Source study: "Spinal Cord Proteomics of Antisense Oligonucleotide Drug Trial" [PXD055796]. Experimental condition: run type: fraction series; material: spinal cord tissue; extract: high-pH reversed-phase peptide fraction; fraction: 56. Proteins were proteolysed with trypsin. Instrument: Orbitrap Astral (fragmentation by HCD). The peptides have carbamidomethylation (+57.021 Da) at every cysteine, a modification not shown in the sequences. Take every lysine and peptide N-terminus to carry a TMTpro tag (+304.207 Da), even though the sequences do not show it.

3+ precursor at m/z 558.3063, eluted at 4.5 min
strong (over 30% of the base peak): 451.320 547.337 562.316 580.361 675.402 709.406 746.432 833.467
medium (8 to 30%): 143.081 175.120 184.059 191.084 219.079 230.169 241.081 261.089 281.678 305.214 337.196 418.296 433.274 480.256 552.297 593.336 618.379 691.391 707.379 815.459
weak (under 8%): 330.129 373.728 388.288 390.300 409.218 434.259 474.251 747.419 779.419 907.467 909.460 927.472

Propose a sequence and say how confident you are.
QELASMEEK [secure, 99%]

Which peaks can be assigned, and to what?
int SM-28 = 191.084, int SM = 219.079, int ME = 261.089, y2-18^2 = 281.678, tag ion = 305.214, b1 = 433.274, y1 = 451.320, p-18^3 = 552.297, b2 = 562.316, y2 = 580.361, b3 = 675.402, y3-18 = 691.391, y3 = 709.406, b4 = 746.432, b5-18 = 815.459, b5 = 833.467, y5-18 = 909.460, y5 = 927.472

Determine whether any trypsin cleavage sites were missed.
None.